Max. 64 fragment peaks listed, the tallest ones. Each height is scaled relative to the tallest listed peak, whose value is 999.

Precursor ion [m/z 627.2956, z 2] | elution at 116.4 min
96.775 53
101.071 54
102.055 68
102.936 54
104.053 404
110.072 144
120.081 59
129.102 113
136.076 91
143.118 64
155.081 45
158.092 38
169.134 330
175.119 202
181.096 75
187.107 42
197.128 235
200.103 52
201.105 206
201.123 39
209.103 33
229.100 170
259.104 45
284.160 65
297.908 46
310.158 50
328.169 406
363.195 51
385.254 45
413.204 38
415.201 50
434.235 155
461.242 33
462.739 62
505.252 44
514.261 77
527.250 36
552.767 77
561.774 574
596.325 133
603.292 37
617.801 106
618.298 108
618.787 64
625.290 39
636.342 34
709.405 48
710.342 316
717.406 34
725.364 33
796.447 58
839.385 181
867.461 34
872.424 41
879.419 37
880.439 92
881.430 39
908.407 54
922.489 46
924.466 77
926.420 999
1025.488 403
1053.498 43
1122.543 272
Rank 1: MPVSEFEATSR (confident)
Mods: none | Molecular formula: C53H84N14O19S | Intensity explained: 71% | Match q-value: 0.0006 | Stretches of unproven order: F6-E7, T9-S10
Identified fragments: 102.055 E immonium, 104.053 M immonium, 120.081 F immonium, 158.092 y1-NH3, 169.134 int PV-CO, 175.119 y1, 187.107 int VS, 197.128 int PV, 201.105 a2, 229.100 b2, 284.160 int PVS, 310.158 b3-H2O, 328.169 b3, 363.195 y3, 413.204 int PVSE, 415.201 b4, 434.235 y4, 552.767 y10-H2O²⁺, 561.774 y10²⁺, 618.787 precursor-NH3²⁺, 710.342 y6, 839.385 y7, 908.407 y8-H2O, 926.420 y8, 1025.488 y9, 1122.543 y10

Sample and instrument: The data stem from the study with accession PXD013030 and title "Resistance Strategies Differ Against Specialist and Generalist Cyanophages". Sample details: organism: Synechococcus; treatment: cyanophage infection. Proteins were digested with trypsin. Recorded with HCD fragmentation (instrument: Q Exactive).